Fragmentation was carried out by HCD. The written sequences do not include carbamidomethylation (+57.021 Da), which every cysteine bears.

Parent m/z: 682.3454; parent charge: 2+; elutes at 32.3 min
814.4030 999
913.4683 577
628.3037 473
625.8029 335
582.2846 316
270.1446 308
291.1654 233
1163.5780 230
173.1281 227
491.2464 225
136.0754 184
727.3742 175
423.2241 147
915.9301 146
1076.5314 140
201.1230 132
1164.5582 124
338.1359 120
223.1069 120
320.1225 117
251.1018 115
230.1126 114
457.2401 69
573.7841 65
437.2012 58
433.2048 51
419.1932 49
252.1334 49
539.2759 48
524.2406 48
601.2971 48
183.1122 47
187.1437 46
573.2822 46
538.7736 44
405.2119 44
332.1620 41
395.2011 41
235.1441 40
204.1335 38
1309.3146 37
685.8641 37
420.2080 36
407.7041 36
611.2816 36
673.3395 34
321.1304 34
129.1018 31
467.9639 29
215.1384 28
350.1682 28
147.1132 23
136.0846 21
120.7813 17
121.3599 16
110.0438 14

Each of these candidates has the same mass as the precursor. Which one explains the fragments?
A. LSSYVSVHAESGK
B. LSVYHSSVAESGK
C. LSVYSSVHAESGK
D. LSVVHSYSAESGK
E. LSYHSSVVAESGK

It is A, LSSYVSVHAESGK. Match counts for b and y ions: 17 for A, 9 for B, 13 for C, 9 for D and 9 for E.

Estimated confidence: high
Annotation: 129.1018 is y1-H2O; 136.0754 is Imm-Y; 147.1132 is y1; 173.1281 is a2; 183.1122 is b2-H2O; 201.1230 is b2; 204.1335 is y2; 223.1069 is internal SY-CO; 251.1018 is internal SY; 270.1446 is b3-H2O; 291.1654 is y3; 320.1225 is internal SSY-H2O; 332.1620 is internal SYV-H2O; 338.1359 is internal SSY; 350.1682 is internal SYV; 395.2011 is internal SVHA; 407.7041 is y8++; 420.2080 is y4; 433.2048 is b4-H2O; 437.2012 is internal SSYV; 457.2401 is y9++; 491.2464 is y5; 538.7736 is y10++; 539.2759 is y10++ isotope; 573.2822 is y11-H2O++; 573.7841 is y11-NH3++; 582.2846 is y11++; 611.2816 is y6-NH3; 625.8029 is y12++; 628.3037 is y6; 673.3395 is prec-H2O++; 727.3742 is y7; 814.4030 is y8; 913.4683 is y9; 1076.5314 is y10; 1163.5780 is y11